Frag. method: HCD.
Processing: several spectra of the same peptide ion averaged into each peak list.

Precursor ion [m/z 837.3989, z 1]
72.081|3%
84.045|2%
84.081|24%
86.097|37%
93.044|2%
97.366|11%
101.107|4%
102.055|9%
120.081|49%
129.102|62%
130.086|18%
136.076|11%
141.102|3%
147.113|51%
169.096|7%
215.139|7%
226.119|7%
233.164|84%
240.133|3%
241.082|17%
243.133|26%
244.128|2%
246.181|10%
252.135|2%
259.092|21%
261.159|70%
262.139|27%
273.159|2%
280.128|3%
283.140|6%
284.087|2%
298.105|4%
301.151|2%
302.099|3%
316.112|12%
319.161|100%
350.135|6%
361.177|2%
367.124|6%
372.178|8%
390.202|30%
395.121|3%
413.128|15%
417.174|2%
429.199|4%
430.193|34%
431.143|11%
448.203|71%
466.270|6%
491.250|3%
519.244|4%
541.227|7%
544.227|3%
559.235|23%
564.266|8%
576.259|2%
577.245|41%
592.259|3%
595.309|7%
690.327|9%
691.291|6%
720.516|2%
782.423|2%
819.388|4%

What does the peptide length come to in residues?
Length: 7 residues.

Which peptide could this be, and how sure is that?
FLEEGDK
Match probability: 0.99

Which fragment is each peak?
- 319.161: y3
- 233.164: a2
- 448.203: y4
- 261.159: b2
- 129.102: y1-H2O
- 147.113: y1
- 120.081: Imm-F
- 577.245: y5
- 86.097: Imm-L/I
- 430.193: y4-H2O
- 390.202: b3
- 262.139: y2
- 243.133: int. LE
- 84.081: Imm-K-NH3
- 559.235: y5-H2O
- 259.092: int. EE
- 241.082: int. EE-H2O
- 316.112: int. EEG
- 431.143: int. EEGD
- 102.055: Imm-E
- 690.327: y6
- 372.178: int. LEE
- 215.139: int. LE-CO
- 691.291: b6
- 519.244: b4
- 298.105: int. EEG-H2O
- 429.199: int. LEEG
- 101.107: Imm-K
- 819.388: p-H2O
- 302.099: int. EGD
- 491.250: a4
- 244.128: y2-H2O
- 284.087: int. EGD-H2O
- 84.045: Imm-E-H2O
- 301.151: y3-H2O